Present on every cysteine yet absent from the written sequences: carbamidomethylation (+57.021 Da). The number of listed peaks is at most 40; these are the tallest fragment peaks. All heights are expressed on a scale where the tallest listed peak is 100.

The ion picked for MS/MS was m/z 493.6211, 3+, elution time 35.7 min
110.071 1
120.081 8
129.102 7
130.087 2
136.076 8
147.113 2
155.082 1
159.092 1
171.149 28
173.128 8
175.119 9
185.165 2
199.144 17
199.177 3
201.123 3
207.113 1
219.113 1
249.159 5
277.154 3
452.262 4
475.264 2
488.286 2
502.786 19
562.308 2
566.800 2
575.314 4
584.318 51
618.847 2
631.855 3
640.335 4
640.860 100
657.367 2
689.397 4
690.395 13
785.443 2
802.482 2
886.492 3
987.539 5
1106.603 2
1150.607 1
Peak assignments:
175.119,y1
452.262,y7++
502.786,y8++
584.318,y9++
640.860,y10++
690.395,y11++
199.144,b2
1106.603,b9
785.443,y6-NH3
886.492,y7-NH3
987.539,y8-NH3
1150.607,y9-NH3
575.314,y9-H2O++
631.855,y10-H2O++
171.149,a2
249.159,int IY-CO
277.154,int IY
136.076,Imm-Y
Best match: VVIYTTCLRVVR, 0.99
PTMs: only the fixed ones | Molecular formula: C66H115N19O17S | Monoisotopic mass: 1477.8439 Da | Matched intensity: 81% | Precursor neutral mass: 1477.841 Da

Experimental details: Sample details: run type: standard. Dissociation method: HCD. Material: synthetic peptides.